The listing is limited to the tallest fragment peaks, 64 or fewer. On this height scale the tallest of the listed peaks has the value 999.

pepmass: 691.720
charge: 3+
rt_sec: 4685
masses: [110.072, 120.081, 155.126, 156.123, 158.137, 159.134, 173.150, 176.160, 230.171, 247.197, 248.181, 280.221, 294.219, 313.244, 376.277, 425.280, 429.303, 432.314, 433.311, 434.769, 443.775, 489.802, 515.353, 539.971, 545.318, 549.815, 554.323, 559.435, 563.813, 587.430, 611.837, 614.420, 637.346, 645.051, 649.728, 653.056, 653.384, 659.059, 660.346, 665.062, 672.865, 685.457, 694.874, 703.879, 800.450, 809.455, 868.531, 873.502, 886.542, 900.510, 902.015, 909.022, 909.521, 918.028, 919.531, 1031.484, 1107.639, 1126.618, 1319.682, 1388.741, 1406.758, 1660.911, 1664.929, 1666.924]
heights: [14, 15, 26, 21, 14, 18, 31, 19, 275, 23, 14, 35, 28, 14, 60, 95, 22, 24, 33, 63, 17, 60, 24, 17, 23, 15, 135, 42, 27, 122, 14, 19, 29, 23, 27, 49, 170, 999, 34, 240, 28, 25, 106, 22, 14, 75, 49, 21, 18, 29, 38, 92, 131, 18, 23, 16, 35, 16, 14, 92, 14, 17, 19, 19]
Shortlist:
* [TMT6plex]-K[TMT6plex]PS[Phospho]DEEFAVRK[TMT6plex] - 0.99
Chemical formula: C81[13C]12H153N19[15N]3O28P
Share of listed intensity explained: 62%
Backbone bonds with an ion: 6 of 10
Protein match: Rho guanine nucleotide exchange factor 7 (Arhgef7, Q9ES28)
Peaks accounted for: 120.081 (imm. F) | 230.171 (whole tag) | 294.219 (b1²⁺) | 376.277 (y1) | 425.280 (y5²⁺) | 434.769 (b4-H3PO4²⁺) | 489.802 (y6²⁺) | 515.353 (y2-NH3) | 545.318 (y7-H2O²⁺) | 554.323 (y7²⁺) | 559.435 (a1) | 563.813 (b6-H3PO4²⁺) | 587.430 (b1) | 611.837 (y8²⁺) | 614.420 (y3-NH3) | 637.346 (b7-H3PO4²⁺) | 659.059 (precursor-H3PO4³⁺) | 672.865 (b8-H3PO4²⁺) | 685.457 (y4-NH3) | 694.874 (y10-H3PO4²⁺) | 800.450 (b10-H3PO4²⁺) | 868.531 (b4-H3PO4) | 1107.639 (y7) | 1126.618 (b6-H3PO4) | 1388.741 (y10-H3PO4)

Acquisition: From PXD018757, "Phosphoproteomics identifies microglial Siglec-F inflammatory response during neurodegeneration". This sample is of Mus musculus origin. Sample details: method: TMT labelled, phosphopeptide enrichment, LC-MS/MS. Digestion protease: trypsin. Fragmentation type: HCD.